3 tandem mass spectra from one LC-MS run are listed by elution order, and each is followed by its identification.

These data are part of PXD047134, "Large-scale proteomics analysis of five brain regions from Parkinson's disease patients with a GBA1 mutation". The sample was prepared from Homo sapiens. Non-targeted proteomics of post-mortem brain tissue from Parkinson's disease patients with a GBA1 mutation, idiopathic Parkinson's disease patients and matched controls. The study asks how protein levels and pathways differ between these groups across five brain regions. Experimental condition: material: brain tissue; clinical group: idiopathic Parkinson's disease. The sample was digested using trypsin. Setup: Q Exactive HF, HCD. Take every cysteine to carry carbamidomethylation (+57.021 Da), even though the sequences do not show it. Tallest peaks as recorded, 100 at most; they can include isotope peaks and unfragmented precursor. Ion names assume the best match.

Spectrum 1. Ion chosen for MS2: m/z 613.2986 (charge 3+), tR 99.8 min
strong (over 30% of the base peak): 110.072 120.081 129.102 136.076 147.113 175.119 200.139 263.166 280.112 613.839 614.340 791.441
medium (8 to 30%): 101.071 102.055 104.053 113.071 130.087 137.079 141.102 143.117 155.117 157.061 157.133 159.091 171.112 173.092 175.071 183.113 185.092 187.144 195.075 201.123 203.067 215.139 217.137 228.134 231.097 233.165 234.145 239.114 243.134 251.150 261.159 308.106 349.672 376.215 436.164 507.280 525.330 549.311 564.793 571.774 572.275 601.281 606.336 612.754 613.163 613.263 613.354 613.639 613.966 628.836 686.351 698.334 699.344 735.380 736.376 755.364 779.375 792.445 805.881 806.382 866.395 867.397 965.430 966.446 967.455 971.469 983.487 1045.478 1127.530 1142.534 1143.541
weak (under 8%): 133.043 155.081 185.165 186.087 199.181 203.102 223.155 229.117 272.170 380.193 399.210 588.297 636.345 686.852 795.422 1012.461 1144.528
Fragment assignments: 147.11: y1, 755.36: y12(2+), 805.88: y13(2+), 228.13: b2, 129.10: y1-18, 130.09: y1-17, 200.14: a2, 102.06: E immonium, 120.08: F immonium, 806.38: y13(2+) M+1
Likeliest peptide: NLTEENTEKELENFK (0.90)

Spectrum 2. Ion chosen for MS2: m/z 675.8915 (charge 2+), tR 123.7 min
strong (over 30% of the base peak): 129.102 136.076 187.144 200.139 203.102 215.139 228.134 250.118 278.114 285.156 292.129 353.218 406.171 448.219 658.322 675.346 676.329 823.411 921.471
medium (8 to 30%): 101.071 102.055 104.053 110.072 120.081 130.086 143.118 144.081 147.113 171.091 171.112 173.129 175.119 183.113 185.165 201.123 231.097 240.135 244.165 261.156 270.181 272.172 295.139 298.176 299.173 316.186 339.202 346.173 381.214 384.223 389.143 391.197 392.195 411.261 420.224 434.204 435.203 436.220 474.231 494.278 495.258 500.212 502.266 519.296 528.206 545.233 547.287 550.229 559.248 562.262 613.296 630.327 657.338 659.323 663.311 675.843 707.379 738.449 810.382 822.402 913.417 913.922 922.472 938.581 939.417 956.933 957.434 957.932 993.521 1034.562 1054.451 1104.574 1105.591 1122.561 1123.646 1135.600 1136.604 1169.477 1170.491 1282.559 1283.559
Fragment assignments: 147.11: y1, 244.17: y2, 738.45: y7, 1123.65: y11, 228.13: b2, 299.17: b3, 129.10: y1-18, 130.09: y1-17, 411.26: y4-17, 200.14: a2
Likeliest peptide: NIANSLPNVALPK (0.90)
Probable second peptide in the scan: TLTIVDTGIGMTK, 2+, precursor 675.37. Ions: 215.14: b2, 316.19: b3, 436.22: y4, 707.38: y7, 822.40: y8, 921.47: y9, 1135.60: y11

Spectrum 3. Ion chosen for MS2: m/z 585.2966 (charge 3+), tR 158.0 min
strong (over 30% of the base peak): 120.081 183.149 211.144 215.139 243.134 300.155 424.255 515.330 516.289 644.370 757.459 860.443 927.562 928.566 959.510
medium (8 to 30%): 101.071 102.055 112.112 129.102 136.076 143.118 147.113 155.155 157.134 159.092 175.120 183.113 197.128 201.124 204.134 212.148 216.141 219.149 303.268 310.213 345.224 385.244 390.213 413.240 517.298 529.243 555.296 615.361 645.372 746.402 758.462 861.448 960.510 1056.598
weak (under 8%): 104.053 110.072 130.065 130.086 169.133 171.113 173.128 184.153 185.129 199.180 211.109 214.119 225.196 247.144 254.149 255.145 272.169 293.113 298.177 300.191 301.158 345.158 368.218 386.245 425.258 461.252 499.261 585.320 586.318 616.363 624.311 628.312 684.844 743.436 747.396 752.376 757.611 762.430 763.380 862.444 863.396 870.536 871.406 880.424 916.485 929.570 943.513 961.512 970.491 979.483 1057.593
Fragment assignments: 147.11: y1, 204.13: y2, 390.21: y3, 461.25: y4, 624.31: y5, 752.38: y6, 880.42: y7, 979.48: y8, 247.14: b2, 129.10: y1-18, 130.09: y1-17, 863.40: y7-17, 219.15: a2, 101.07: Q immonium, 120.08: F immonium, 136.08: Y immonium, 159.09: W immonium
Likeliest peptide: VFPLSCAVQQYAWGK (0.90)